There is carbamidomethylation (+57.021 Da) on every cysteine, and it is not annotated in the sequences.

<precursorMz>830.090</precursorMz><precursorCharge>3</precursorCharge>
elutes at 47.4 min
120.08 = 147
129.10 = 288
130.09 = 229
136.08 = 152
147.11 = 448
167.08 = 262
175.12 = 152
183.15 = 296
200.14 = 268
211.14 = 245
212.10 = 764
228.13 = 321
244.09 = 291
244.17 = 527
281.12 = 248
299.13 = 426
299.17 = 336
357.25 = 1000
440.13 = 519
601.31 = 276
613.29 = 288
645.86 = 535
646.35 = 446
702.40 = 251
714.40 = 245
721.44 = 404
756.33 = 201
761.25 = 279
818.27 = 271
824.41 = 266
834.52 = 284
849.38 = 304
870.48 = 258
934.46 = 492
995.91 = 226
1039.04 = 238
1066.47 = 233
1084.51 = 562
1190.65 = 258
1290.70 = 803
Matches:
1) PNSLSNLDQ[+0.9840]DLPNNMIHQVPIK (weak)
2) PNSLSNLDQDLPNNMIHQVPIK via the M+1 peak (very weak)
Protein: UDP-glucose:glycoprotein glucosyltransferase 1 (UGGT1, Q9NYU2); Residues: 1445-1466; Protein's organism: Homo sapiens; Observed mass: 2487.248 Da
Annotation, assuming the first:
129.10: y1-18
130.09: y1-17
147.11: y1
183.15: internal LP-28
200.14: internal NL-28
211.14: internal LP
212.10: b2
228.13: internal NL
281.12: b3-18
299.13: b3
357.25: y3
613.29: b6
645.86: y11^2
702.40: y12^2
721.44: y6
824.41: parent-17^3
834.52: y7
1290.70: y11

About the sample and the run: Origin (species): Homo sapiens. The fragmentation method was HCD.